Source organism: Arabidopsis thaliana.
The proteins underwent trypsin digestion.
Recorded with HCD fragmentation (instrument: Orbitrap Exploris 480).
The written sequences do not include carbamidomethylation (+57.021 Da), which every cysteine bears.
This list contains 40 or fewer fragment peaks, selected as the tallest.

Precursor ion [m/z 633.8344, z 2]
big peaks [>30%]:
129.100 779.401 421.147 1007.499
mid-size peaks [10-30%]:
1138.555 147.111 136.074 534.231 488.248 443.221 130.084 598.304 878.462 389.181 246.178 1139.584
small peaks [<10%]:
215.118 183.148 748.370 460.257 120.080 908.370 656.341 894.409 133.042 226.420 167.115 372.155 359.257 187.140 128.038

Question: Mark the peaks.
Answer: [(147.111, "y1"), (246.178, "y2"), (359.257, "y3"), (779.401, "y6"), (878.462, "y7"), (1138.555, "y9"), (389.181, "b3"), (488.248, "b4"), (748.370, "b6"), (129.100, "y1-H2O"), (130.084, "y1-NH3"), (372.155, "b3-NH3"), (460.257, "a4"), (421.147, "internal-PYC"), (534.231, "internal-PYCI"), (133.042, "imm C(cam)"), (136.074, "imm Y")]

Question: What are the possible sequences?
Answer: KMEVPYCIVK (0.99)

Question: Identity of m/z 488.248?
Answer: The signal at m/z 488.248 is annotated b4: the first 4 residues (KMEV), charge 1+.